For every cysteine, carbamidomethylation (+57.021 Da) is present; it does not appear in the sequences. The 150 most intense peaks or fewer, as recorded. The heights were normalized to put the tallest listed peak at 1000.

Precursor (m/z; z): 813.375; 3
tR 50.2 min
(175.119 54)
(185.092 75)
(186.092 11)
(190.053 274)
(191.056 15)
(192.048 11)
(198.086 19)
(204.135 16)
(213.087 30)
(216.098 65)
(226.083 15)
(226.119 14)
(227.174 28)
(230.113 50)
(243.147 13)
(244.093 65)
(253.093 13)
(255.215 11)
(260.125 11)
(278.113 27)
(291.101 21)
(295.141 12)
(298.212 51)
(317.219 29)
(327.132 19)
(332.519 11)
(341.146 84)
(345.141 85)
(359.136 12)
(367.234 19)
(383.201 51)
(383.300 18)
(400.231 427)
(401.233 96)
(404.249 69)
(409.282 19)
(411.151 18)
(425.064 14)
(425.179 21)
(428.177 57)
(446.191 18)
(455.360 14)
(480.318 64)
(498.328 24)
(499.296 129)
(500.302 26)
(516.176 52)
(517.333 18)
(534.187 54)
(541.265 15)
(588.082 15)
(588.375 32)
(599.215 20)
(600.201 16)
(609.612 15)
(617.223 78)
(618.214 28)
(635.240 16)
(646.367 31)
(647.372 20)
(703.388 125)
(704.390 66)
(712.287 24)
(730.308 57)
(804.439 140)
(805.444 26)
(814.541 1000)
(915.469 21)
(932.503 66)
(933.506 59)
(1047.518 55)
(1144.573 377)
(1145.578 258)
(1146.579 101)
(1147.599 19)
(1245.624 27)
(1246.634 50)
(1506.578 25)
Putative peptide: (+42.01)-M(+15.99)TNETIDQTTTPDQTGFVPQR - near certain, 99%
Bonds covered: 14 of 20; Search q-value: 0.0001; Protein: Cag pathogenicity island protein (cagA, Q9RF16); Taxon: Helicobacter pylori; Neutral mass: 2437.103 Da
Peak assignments: y1 (175.119), internal PD-CO (185.092), b1 (190.053), b1 iso1 (191.056), internal TN-H2O (198.086), internal PD (213.087), internal TN (216.098), internal NE-H2O (226.083), internal PQ (226.119), internal QT (230.113), internal NE (244.093), b2 (291.101), internal TNE-H2O (327.132), b3-CH4SO (341.146), internal TNE (345.141), y3-NH3 (383.201), y3 (400.231), y3 iso1 (401.233), internal TNET (446.191), y4 (499.296), y4 iso1 (500.302), b4-H2O (516.176), b4 (534.187), b5-H2O (617.223), b5-NH3 (618.214), b5 (635.240), y5 (646.367), y5 iso1 (647.372), y6 (703.388), y6 iso1 (704.390), b6-H2O (730.308), y7 (804.439), y7 iso1 (805.444), y8-NH3 (915.469), y8 (932.503), y8 iso1 (933.506), y9 (1047.518), y10 (1144.573), y10 iso1 (1145.578), y10 iso2 (1146.579), y11 (1245.624)

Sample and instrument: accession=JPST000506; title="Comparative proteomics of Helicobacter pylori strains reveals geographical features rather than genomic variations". Experimental condition: organism: Helicobacter pylori. enzyme=trypsin.